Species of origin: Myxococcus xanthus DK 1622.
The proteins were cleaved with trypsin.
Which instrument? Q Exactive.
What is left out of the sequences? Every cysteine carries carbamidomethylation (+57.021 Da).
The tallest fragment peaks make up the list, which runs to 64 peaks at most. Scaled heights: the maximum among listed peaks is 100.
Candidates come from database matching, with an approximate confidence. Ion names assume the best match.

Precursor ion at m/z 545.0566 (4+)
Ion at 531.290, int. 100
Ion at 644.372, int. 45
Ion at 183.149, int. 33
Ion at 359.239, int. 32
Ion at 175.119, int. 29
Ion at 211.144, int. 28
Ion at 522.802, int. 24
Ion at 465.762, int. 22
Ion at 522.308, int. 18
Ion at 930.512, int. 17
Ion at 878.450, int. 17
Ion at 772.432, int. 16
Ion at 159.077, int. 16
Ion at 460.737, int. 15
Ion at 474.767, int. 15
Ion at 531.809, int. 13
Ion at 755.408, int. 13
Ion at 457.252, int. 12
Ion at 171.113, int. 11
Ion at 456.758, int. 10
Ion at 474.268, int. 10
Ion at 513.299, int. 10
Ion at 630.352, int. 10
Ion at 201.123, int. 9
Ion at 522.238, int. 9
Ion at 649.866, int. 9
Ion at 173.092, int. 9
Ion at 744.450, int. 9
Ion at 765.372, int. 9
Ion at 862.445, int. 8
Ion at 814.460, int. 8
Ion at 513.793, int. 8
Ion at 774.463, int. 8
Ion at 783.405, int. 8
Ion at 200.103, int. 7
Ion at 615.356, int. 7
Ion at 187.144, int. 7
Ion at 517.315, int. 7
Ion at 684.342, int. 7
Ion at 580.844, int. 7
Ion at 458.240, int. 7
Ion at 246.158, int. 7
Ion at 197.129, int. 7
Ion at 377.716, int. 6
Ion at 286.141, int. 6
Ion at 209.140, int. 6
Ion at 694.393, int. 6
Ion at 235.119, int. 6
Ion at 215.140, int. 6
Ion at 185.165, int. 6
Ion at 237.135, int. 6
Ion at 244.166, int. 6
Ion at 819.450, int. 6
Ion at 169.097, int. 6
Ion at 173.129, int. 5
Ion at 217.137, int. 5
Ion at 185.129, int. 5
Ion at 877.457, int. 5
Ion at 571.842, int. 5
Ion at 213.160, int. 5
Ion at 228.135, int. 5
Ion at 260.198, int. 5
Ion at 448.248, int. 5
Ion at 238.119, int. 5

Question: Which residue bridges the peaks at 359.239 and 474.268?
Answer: Observed 115.029, residue mass 115.027, matched to aspartate (D).

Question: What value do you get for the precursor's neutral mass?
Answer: 2176.197 Da, from (m/z − 1.00728) × 4.

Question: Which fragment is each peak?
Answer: int SA at 159.08; int LG at 171.11; int VT-CO at 173.13; y1 at 175.12; int IA at 185.13; int IV-CO at 185.17; int TI-CO at 187.14; int TI-H2O at 197.13; int AQ at 200.10; int VT at 201.12; int HV-CO at 209.14; int IV at 213.16; int TI at 215.14; int PH at 235.12; int HV at 237.14; y2 at 246.16; int LGD at 286.14; y3 at 359.24; y7-H2O++ at 377.72; y9++ at 465.76; y4 at 474.27; b9++ at 474.77; b10-H2O++ at 522.31; b10-NH3++ at 522.80; y5 at 531.29; b11-H2O++ at 571.84; b11++ at 580.84; y12++ at 615.36; y6 at 644.37; b14-H2O++ at 694.39; y7-NH3 at 755.41; y7 at 772.43; y9 at 930.51

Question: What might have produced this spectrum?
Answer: QGKPHVVTTIVSSAQLGDIAR
Conf.: 0.99
Also possible: none close

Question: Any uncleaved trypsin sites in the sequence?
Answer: No, none.

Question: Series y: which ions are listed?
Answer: y1, y2, y3, y4, y5, y6, y7, y9 and y12.

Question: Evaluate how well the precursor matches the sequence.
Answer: With a calculated m/z of 545.0564, the error comes to +0.4 ppm.